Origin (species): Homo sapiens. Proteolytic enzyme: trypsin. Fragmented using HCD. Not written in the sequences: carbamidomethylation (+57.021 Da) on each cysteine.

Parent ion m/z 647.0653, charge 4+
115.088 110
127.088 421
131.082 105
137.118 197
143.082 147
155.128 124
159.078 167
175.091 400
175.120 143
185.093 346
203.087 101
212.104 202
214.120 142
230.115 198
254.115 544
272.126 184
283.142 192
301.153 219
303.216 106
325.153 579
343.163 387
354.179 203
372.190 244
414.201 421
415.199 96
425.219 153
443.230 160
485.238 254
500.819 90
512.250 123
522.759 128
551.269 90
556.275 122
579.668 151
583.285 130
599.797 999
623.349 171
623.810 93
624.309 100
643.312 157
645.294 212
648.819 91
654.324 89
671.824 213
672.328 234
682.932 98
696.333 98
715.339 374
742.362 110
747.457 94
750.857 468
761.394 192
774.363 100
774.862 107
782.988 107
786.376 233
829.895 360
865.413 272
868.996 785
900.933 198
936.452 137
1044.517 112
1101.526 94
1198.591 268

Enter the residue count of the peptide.
A total of 31 residues.

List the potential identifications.
[Acetyl]-AASAAAASAAAASAASGSPGPGEGSAGGEKR
ID confidence: almost certain, 99%

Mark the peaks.
175.120 y1 +R, 303.216 y2 +K, 761.394 y8, 1044.517 y11 +PGE, 522.759 y11++, 1101.526 y12 +G, 551.269 y12++, 1198.591 y13 +P, 599.797 y13++, 671.824 y15++ +GS, 715.339 y16++ +S, 750.857 y17++ +A, 786.376 y18++ +A, 829.895 y19++ +S, 865.413 y20++ +A, 900.933 y21++ +A, 936.452 y22++ +A, 185.093 b2 +[Acetyl]-AA, 272.126 b3 +S, 343.163 b4 +A, 414.201 b5 +A, 485.238 b6 +A, 556.275 b7 +A, 643.312 b8 +S, 254.115 b3-H2O, 325.153 b4-H2O, 696.333 b9-H2O, 115.088 internal AA-CO, 131.082 internal AS-CO, 143.082 internal AA, 159.078 internal AS, 212.104 internal GPG, 214.120 internal AAA, 230.115 internal ASA, 301.153 internal ASAA, 372.190 internal GGEK, 672.328 y15++ M+1